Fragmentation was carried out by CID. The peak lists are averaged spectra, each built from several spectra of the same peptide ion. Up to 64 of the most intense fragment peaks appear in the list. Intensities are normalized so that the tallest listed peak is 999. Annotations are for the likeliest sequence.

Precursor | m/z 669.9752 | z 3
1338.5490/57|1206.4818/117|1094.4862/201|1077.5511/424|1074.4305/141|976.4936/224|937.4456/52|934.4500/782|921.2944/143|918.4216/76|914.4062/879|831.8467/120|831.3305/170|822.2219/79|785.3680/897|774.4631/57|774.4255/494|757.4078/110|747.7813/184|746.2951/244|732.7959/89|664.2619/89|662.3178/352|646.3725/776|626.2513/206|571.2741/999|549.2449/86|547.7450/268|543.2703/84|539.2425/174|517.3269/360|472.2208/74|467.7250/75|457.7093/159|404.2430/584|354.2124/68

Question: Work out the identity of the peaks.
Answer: y4 404.2430 | y5 517.3269 | y6 646.3725 | y7 774.4255 | y8 934.4500 | y8 2+ 467.7250 | y9 1094.4862 | y9 2+ 547.7450 | y11 1338.5490 | b5 571.2741 | b7 785.3680 | b8 914.4062 | b8 2+ 457.7093 | b9 1074.4305 | b12 2+ 746.2951 | b14 2+ 831.3305 | y7-NH3 757.4078 | y9-NH3 2+ 539.2425 | y10-NH3 1206.4818

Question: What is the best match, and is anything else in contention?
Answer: RDEAVVDEC(+57.02)C(+57.02)QEIGVTK
Estimated confidence: 0.99

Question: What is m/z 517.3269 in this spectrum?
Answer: The ion at m/z 517.3269 is y5, corresponding to the last 5 residues (IGVTK), charge 1+.

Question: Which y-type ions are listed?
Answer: y4, y5, y6, y7, y8, y9 and y11.